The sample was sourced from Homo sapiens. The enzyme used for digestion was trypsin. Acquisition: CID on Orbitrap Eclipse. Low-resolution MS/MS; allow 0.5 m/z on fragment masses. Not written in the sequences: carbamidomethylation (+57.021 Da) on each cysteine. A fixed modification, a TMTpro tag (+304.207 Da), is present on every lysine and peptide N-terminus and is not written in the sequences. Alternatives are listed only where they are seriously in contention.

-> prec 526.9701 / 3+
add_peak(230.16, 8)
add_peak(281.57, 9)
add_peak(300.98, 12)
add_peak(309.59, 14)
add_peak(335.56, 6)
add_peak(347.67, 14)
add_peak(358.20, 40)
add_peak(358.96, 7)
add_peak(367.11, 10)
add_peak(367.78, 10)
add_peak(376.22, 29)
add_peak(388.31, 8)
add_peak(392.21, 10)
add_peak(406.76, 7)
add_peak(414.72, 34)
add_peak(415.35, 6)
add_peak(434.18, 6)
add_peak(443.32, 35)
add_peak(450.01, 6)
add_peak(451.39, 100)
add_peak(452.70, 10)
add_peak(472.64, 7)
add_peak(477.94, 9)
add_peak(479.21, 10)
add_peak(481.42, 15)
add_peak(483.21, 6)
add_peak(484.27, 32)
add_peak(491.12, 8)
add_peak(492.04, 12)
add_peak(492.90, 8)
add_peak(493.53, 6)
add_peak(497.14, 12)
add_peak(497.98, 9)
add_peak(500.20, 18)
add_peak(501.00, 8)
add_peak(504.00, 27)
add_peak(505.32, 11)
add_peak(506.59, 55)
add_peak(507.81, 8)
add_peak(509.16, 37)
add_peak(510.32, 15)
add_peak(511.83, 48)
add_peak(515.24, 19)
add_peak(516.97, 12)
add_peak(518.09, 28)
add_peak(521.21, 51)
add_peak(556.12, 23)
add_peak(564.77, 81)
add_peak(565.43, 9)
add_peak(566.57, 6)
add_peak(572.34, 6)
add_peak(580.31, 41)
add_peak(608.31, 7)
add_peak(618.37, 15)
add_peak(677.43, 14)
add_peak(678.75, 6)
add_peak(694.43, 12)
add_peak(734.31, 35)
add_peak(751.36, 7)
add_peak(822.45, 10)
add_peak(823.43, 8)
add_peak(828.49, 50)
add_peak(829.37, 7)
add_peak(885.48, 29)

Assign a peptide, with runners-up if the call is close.
SEPPLGNEK
ID confidence: 0.99

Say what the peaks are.
451.39 y1 +K, 580.31 y2 +E, 694.43 y3 +N, 347.67 y3^2+, 751.36 y4 +G, 376.22 y4^2+, 481.42 y6^2+ +PL, 392.21 b1 +S, 618.37 b3 +EP, 358.20 b4^2+ +P, 828.49 b5 +L, 414.72 b5^2+, 885.48 b6 +G, 443.32 b6^2+, 500.20 b7^2+ +N, 564.77 b8^2+ +E, 829.37 b5 13C

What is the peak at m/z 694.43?
m/z 694.43 = y3; the last 3 residues (NEK), charge 1+.

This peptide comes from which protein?
Centrosomal protein of 44 kDa (CEP44, Q9C0F1), residues 142 to 150.